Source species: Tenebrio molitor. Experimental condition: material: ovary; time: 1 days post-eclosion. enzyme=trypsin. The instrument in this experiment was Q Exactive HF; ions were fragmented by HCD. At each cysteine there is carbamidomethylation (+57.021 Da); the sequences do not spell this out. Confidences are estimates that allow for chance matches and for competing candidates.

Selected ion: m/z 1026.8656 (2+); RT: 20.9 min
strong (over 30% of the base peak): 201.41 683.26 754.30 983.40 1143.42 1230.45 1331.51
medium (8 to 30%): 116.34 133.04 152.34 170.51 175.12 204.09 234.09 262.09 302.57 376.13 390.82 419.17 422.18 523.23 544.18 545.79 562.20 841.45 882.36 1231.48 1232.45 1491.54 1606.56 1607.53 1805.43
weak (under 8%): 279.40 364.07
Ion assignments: 175.12: y1 +R, 422.18: y3 +SC, 523.23: y4 +T, 683.26: y5 +C, 754.30: y6 +A, 882.36: y7 +Q, 983.40: y8 +T, 1143.42: y9 +C, 1230.45: y10 +S, 1331.51: y11 +T, 1491.54: y12 +C, 1606.56: y13 +D, 262.09: b2 +CT, 376.13: b4 +GG, 562.20: b6 +AD, 544.18: b6-H2O, 133.04: a1, 234.09: a2
Candidate peptides:
1) CTGGADCTSCTQACTSCR [0.99]
Error: -2.8 ppm
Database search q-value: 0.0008
Measured neutral mass: 2051.717 Da